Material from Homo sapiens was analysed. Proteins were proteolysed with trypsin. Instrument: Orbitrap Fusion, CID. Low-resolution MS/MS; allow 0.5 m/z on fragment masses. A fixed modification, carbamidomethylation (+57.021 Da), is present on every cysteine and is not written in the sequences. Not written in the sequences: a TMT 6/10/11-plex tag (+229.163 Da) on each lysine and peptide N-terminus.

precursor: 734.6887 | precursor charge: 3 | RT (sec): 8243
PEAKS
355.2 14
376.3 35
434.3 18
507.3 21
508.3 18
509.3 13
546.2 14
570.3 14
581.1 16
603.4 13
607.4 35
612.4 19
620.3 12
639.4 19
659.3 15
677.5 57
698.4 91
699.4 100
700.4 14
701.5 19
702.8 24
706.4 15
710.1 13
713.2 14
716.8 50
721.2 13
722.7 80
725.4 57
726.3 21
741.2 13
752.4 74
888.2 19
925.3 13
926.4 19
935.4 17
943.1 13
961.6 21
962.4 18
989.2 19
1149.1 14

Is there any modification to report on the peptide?
The answer is no.

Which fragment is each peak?
434.3  y4
570.3  b3
581.1  y5
607.4  b8++
639.4  y10++
699.4  b4
700.4  b4 M+1
741.2  y6
752.4  y12++
888.2  y7
925.3  b6
926.4  b13-H2O++
935.4  b13++
989.2  y8
1149.1  y9

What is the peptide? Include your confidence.
  NLIEPEQCTFCFTASR (confidence 99%)

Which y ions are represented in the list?
y4, y5, y6, y7, y8, y9, y10 and y12.

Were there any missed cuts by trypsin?
It has none.